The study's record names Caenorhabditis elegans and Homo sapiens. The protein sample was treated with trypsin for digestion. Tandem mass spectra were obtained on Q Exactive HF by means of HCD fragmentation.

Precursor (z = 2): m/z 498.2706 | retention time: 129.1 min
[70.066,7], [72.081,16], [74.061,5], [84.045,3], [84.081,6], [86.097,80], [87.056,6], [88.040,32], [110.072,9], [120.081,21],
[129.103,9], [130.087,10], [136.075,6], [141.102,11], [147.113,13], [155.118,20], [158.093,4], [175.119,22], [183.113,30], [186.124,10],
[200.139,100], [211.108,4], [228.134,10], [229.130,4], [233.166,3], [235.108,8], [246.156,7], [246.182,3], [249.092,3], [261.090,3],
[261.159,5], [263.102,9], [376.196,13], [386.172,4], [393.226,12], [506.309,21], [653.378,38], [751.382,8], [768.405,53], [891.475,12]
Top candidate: NLN[Deamidated]FLFAR (very high)
Mass error: +3.0 ppm
Bond coverage: 6 of 7
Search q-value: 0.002
Precursor neutral mass: 994.527 Da
Identified fragments:
m/z 200.139: a2
m/z 86.097: immonium L/I
m/z 768.405: y6
m/z 653.378: y5
m/z 175.119: y1
m/z 120.081: immonium F
m/z 506.309: y4
m/z 376.196: y3-NH3
m/z 393.226: y3
m/z 228.134: b2
m/z 263.102: internal N[Deamidated]F
m/z 751.382: y6-NH3
m/z 235.108: internal N[Deamidated]F-CO
m/z 246.156: y2
m/z 87.056: a1
m/z 261.159: internal FL
m/z 229.130: y2-NH3
m/z 211.108: b2-NH3
m/z 158.093: y1-NH3
m/z 233.166: internal FL-CO